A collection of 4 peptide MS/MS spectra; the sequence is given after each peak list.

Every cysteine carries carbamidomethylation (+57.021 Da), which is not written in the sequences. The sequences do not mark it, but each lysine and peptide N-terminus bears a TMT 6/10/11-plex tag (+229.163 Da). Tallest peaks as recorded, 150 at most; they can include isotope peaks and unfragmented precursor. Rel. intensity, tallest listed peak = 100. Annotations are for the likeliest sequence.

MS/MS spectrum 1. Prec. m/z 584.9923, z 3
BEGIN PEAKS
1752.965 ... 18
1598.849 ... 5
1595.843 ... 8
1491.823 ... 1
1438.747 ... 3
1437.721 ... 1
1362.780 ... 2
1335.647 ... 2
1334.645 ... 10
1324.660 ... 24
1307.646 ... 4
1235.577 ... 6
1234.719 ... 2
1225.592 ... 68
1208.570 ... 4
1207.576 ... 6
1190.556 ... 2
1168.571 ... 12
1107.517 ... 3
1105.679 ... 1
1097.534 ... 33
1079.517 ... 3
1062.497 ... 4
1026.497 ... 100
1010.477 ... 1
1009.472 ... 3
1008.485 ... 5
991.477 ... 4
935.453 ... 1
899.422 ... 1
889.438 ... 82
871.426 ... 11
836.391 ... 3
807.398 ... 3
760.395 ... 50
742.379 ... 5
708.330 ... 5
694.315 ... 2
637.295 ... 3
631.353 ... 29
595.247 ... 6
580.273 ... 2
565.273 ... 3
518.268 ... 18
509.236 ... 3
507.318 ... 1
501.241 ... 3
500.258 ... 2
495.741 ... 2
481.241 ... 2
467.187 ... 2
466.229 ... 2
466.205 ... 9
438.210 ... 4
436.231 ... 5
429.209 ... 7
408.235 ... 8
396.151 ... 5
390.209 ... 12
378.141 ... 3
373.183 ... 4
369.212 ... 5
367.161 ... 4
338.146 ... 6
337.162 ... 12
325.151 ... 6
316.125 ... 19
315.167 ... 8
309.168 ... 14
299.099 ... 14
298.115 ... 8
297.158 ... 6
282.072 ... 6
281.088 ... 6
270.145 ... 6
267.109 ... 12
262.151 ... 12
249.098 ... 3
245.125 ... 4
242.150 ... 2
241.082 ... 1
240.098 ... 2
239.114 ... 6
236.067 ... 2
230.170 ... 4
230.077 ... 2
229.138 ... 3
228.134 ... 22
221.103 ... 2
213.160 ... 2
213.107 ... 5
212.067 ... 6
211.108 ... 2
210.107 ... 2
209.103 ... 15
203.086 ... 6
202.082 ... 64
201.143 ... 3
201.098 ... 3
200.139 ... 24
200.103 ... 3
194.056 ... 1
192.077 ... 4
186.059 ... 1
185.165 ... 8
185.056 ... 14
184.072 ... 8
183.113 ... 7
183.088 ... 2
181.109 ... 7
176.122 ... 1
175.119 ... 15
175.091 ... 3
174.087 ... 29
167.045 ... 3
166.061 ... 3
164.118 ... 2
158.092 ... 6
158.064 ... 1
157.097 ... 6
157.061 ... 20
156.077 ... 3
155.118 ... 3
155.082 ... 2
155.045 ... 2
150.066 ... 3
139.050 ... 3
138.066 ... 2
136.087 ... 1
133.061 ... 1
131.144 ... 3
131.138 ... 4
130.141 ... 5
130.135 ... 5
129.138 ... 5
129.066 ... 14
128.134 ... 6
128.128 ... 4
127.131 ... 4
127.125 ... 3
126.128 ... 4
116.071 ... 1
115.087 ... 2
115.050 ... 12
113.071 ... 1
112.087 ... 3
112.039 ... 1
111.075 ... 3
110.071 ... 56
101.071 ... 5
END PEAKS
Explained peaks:
| m/z | ion |
|---|---|
| 101.071 | immonium Q |
| 112.087 | immonium R-17 |
| 126.128 | reporter |
| 127.125 | reporter |
| 127.131 | reporter |
| 128.128 | reporter |
| 128.134 | reporter |
| 129.138 | reporter |
| 130.135 | reporter |
| 130.141 | reporter |
| 131.138 | reporter |
| 131.144 | reporter |
| 158.092 | y1-17 |
| 175.119 | y1 |
| 176.122 | y1 M+1 |
| 230.170 | whole tag |
| 245.125 | y2-17 |
| 262.151 | y2 |
| 373.183 | y3-18 |
| 501.241 | y4-18 |
| 1105.679 | b6 |
| 1234.719 | b7 |
| 1362.780 | b8 |
| 1491.823 | b9 |
| 1752.965 | prec |
Best candidate: FVASKNEQESR (0.90)

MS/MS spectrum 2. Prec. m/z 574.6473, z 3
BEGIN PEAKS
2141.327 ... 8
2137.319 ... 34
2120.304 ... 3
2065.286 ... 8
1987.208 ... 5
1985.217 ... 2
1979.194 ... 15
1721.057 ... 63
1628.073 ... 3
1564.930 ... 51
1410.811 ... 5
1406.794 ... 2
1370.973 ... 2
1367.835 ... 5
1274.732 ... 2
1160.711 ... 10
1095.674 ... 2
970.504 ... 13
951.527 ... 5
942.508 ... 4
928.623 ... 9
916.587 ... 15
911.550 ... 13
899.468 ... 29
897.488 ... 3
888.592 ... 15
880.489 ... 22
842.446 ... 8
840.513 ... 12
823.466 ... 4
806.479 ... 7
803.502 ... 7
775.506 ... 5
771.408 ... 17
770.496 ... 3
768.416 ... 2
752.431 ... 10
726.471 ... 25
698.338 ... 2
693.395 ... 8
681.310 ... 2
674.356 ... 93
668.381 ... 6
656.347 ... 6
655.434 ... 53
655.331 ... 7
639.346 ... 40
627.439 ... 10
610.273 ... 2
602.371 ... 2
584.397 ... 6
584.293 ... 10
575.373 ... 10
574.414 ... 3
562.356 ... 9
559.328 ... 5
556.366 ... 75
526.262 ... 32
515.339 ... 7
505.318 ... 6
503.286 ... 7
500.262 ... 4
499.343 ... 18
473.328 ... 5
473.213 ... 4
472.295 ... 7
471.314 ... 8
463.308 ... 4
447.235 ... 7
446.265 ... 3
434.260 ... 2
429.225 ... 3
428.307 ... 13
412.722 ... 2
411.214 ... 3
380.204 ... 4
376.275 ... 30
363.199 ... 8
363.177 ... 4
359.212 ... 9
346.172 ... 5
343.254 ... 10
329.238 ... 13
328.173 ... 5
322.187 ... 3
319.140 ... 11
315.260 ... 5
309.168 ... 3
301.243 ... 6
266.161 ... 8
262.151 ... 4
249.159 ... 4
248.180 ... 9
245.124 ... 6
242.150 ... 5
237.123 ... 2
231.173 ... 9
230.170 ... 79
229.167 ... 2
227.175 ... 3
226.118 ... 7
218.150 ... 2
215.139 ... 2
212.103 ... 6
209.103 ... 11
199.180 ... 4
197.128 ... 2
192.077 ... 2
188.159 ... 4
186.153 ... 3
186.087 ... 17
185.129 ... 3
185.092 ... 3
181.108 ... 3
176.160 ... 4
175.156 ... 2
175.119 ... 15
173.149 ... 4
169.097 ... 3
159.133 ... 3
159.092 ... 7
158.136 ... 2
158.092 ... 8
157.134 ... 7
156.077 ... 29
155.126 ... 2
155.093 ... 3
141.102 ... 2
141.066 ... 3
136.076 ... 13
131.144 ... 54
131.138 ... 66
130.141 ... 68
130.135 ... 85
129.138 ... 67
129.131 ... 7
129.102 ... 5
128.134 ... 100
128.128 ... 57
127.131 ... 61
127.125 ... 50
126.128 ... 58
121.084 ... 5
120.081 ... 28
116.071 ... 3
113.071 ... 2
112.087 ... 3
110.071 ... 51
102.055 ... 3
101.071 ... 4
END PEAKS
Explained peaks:
| m/z | ion |
|---|---|
| 102.055 | immonium E |
| 112.087 | immonium R-17 |
| 126.128 | reporter |
| 127.125 | reporter |
| 127.131 | reporter |
| 128.128 | reporter |
| 128.134 | reporter |
| 129.131 | reporter |
| 129.138 | reporter |
| 130.135 | reporter |
| 130.141 | reporter |
| 131.138 | reporter |
| 131.144 | reporter |
| 136.076 | immonium Y |
| 158.092 | y1-17 |
| 175.119 | y1 |
| 226.118 | internal PAG |
| 230.170 | whole tag |
| 231.173 | whole tag M+1 |
| 242.150 | internal GAI |
| 245.124 | y2-17 |
| 262.151 | y2 |
| 346.172 | y3-17 |
| 359.212 | b1 |
| 363.199 | y3 |
| 472.295 | b2 |
| 526.262 | y4 |
| 559.328 | b3 |
| 639.346 | y5 |
| 656.347 | b4-18 |
| 674.356 | b4 |
| 752.431 | y6 |
| 771.408 | b5 |
| 823.466 | y7 |
| 842.446 | b6 |
| 880.489 | y8 |
| 899.468 | b7 |
| 942.508 | a8 |
| 951.527 | y9 |
| 970.504 | b8 |
Best candidate: ELSDPAGAIIYTSR (0.99)

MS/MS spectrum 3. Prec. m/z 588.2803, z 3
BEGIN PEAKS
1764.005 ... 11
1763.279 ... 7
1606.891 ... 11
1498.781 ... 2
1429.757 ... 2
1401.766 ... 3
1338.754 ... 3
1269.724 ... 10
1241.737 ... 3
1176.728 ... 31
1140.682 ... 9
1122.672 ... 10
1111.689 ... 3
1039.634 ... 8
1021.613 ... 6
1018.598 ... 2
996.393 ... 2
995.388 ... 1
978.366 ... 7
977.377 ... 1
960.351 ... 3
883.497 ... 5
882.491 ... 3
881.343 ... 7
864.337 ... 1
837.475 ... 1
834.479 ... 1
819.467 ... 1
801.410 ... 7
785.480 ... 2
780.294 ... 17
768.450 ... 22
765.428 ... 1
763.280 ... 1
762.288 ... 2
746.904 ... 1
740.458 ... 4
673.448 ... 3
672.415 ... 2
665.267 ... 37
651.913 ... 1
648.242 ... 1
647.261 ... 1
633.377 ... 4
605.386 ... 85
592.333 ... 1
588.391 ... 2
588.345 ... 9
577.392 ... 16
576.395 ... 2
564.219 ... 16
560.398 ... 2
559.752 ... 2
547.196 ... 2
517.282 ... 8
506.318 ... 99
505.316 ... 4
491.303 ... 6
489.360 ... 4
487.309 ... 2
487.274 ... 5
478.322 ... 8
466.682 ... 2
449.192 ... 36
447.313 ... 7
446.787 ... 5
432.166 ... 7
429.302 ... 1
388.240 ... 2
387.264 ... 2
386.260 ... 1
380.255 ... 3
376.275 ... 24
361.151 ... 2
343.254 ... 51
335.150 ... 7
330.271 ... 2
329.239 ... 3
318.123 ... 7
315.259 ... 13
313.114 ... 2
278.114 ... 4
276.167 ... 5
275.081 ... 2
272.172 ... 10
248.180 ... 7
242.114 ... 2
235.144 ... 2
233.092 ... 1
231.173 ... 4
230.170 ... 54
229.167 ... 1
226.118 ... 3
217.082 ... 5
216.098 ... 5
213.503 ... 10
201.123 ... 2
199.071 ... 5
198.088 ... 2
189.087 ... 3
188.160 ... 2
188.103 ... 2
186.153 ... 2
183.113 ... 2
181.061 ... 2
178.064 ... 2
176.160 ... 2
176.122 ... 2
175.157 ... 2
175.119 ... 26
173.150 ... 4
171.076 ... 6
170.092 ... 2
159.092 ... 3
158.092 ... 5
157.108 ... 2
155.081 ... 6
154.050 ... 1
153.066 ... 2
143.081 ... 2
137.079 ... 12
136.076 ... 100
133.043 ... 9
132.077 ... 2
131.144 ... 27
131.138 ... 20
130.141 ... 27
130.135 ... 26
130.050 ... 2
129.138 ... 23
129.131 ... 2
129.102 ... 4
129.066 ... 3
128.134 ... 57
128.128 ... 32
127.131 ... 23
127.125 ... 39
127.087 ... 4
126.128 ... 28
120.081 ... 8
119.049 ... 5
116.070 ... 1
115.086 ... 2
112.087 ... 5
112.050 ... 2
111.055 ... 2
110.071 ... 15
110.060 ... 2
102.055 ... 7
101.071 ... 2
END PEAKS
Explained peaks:
| m/z | ion |
|---|---|
| 112.087 | immonium R-17 |
| 126.128 | reporter |
| 127.125 | reporter |
| 127.131 | reporter |
| 128.128 | reporter |
| 128.134 | reporter |
| 129.131 | reporter |
| 129.138 | reporter |
| 130.135 | reporter |
| 130.141 | reporter |
| 131.138 | reporter |
| 131.144 | reporter |
| 133.043 | immonium C(cam) |
| 136.076 | immonium Y |
| 137.079 | immonium Y M+1 |
| 157.108 | y1-18 |
| 158.092 | y1-17 |
| 175.119 | y1 |
| 176.122 | y1 M+1 |
| 188.103 | internal NT-28 |
| 189.087 | internal TD-28 |
| 198.088 | internal NT-18 |
| 199.071 | internal TD-18 |
| 216.098 | internal NT |
| 217.082 | internal TD |
| 230.170 | whole tag |
| 231.173 | whole tag M+1 |
| 275.081 | internal NC |
| 278.114 | internal YN |
| 315.259 | a1 |
| 318.123 | y2-17 |
| 335.150 | y2 |
| 343.254 | b1 |
| 432.166 | y3-17 |
| 449.192 | y3 |
| 478.322 | a2 |
| 506.318 | b2 |
| 547.196 | y4-17 |
| 564.219 | y4 |
| 577.392 | a3 |
| 605.386 | b3 |
| 647.261 | y5-18 |
| 648.242 | y5-17 |
| 665.267 | y5 |
| 740.458 | a4 |
| 762.288 | y6-18 |
| 768.450 | b4 |
| 780.294 | y6 |
| 881.343 | y7 |
| 882.491 | b5 |
| 977.377 | y8-18 |
| 978.366 | y8-17 |
| 995.388 | y8 |
Best candidate: LYVYNTDTDNCR (0.99)

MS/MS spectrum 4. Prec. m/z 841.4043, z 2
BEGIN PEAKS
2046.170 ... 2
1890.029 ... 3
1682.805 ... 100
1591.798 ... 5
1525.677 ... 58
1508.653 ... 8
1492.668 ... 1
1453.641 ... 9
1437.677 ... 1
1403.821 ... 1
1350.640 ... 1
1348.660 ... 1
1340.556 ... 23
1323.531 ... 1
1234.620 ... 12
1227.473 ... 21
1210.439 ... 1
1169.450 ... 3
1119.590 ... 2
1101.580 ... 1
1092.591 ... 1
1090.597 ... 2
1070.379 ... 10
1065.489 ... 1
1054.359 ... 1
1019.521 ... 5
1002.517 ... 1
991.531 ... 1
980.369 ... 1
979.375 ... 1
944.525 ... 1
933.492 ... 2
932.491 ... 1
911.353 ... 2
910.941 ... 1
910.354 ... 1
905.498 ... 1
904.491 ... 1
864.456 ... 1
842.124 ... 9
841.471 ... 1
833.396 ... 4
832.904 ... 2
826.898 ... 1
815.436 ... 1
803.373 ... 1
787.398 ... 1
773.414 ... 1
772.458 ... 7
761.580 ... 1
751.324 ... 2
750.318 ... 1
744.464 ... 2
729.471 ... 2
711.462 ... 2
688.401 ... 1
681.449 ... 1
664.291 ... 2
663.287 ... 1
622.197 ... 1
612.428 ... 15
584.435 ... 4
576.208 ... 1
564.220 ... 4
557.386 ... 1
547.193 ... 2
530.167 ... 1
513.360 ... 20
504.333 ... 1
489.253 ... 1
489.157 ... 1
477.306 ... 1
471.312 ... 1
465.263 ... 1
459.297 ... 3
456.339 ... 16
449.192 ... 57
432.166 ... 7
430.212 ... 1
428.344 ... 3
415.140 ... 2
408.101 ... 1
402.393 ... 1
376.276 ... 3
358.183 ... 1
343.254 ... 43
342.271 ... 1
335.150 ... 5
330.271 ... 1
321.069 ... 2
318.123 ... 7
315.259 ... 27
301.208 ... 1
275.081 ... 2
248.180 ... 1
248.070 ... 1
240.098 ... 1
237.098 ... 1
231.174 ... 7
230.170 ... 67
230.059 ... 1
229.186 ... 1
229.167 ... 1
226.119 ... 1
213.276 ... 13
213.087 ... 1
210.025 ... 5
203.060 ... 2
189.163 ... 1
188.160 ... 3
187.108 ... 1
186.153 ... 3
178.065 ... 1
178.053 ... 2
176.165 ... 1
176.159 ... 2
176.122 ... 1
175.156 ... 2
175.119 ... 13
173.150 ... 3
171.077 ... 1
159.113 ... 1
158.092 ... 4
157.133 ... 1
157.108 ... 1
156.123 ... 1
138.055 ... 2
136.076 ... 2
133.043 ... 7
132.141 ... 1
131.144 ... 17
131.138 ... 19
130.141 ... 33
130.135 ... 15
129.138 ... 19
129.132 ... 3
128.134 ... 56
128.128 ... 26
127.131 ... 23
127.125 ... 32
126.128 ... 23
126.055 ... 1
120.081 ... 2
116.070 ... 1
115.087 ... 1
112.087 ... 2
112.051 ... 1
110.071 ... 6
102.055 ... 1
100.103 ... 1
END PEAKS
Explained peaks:
| m/z | ion |
|---|---|
| 112.087 | immonium R-17 |
| 126.128 | reporter |
| 127.125 | reporter |
| 127.131 | reporter |
| 128.128 | reporter |
| 128.134 | reporter |
| 129.132 | reporter |
| 129.138 | reporter |
| 130.135 | reporter |
| 130.141 | reporter |
| 131.138 | reporter |
| 131.144 | reporter |
| 132.141 | reporter M+1 |
| 133.043 | immonium C(cam) |
| 157.108 | y1-18 |
| 158.092 | y1-17 |
| 175.119 | y1 |
| 176.122 | y1 M+1 |
| 230.170 | whole tag |
| 231.174 | whole tag M+1 |
| 315.259 | a1 |
| 318.123 | y2-17 |
| 335.150 | y2 |
| 343.254 | b1 |
| 408.101 | internal CCS |
| 428.344 | a2 |
| 430.212 | internal LGVC |
| 432.166 | y3-17 |
| 449.192 | y3 |
| 456.339 | b2 |
| 513.360 | b3 |
| 547.193 | y4-17 |
| 564.220 | y4 |
| 584.435 | a4 |
| 612.428 | b4 |
| 663.287 | y5 |
| 744.464 | a5 |
| 750.318 | y6 |
| 772.458 | b5 |
| 904.491 | a6 |
| 905.498 | a6 M+1 |
| 910.354 | y7 |
| 932.491 | b6 |
| 991.531 | a7 |
| 1019.521 | b7 |
| 1070.379 | y8 |
| 1169.450 | y9 |
Best candidate: LLGVCCSVDNCR (0.99)

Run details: Organism(s): Homo sapiens. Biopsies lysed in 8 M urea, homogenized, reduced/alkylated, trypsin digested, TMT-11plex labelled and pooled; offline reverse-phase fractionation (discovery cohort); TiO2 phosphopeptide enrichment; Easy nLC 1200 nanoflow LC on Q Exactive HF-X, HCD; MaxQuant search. The proteins underwent trypsin digestion. Source instrument: Q Exactive HF-X. Fragments with a clear isotope pattern were recalculated as singly charged ions.